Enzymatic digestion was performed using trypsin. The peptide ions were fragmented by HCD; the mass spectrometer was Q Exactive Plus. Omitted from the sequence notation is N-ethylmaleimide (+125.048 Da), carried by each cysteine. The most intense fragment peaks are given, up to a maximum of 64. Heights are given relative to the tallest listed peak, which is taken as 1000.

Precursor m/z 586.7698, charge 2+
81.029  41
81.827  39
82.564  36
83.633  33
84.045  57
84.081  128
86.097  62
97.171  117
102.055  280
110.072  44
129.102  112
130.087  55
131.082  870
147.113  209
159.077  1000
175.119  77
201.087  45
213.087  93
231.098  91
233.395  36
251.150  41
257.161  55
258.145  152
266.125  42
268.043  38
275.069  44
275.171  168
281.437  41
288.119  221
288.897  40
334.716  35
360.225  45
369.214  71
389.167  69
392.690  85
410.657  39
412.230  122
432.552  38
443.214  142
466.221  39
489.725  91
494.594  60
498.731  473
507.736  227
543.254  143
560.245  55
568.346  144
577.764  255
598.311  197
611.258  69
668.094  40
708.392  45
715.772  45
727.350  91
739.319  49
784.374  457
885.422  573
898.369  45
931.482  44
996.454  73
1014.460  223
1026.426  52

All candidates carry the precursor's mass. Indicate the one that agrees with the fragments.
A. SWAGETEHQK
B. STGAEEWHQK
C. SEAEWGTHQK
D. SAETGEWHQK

(D)

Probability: 0.99
Marked peaks: 84.045 = immonium E-H2O, 84.081 = immonium K-NH3, 102.055 = immonium E, 110.072 = immonium H, 129.102 = y1-H2O, 130.087 = y1-NH3, 131.082 = a2, 147.113 = y1, 159.077 = b2, 201.087 = int. AE, 213.087 = int. ET-H2O, 231.098 = int. ET, 257.161 = y2-H2O, 258.145 = y2-NH3, 266.125 = int. HQ, 275.171 = y2, 288.119 = b3, 389.167 = b4, 392.690 = y6²⁺, 412.230 = y3, 443.214 = y7²⁺, 498.731 = y8-H2O²⁺, 507.736 = y8²⁺, 543.254 = y9²⁺, 577.764 = precursor-H2O²⁺, 598.311 = y4, 727.350 = y5, 784.374 = y6, 885.422 = y7, 898.369 = b8, 996.454 = y8-H2O, 1014.460 = y8, 1026.426 = b9